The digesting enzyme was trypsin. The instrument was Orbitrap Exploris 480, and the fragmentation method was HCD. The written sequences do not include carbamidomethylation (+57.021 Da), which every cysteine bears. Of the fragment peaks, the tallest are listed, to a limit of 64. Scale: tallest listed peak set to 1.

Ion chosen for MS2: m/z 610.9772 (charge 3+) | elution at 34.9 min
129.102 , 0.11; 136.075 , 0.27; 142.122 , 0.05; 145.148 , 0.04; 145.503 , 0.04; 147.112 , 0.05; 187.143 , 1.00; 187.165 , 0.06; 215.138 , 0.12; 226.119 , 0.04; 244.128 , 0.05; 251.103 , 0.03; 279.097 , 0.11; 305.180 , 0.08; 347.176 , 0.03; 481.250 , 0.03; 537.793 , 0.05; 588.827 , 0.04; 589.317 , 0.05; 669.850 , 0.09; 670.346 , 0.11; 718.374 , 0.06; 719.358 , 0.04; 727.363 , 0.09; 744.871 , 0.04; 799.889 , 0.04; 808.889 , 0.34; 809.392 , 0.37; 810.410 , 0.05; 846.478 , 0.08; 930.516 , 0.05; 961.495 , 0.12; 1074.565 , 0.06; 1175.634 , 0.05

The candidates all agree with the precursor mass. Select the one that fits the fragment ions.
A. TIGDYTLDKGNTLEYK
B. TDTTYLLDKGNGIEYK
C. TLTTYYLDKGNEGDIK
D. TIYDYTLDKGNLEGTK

D
Matched b and y ions stand at 3 for A, 1 for B, 3 for C and 13 for D.

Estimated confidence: 99%
Peaks accounted for:
y1-18 129.102
immonium Y 136.075
y1 147.112
a2 187.143
b2 215.138
internal DK 244.128
internal YD-28 251.103
internal YD 279.097
y3 305.180
y9(2+) 481.250
y10(2+) 537.793
y12(2+) 669.850
y12(2+) M+1 670.346
y7 718.374
y13(2+) 727.363
y14-18(2+) 799.889
y14(2+) 808.889
y14(2+) M+1 809.392
y8 846.478
y9 961.495
y10 1074.565
y11 1175.634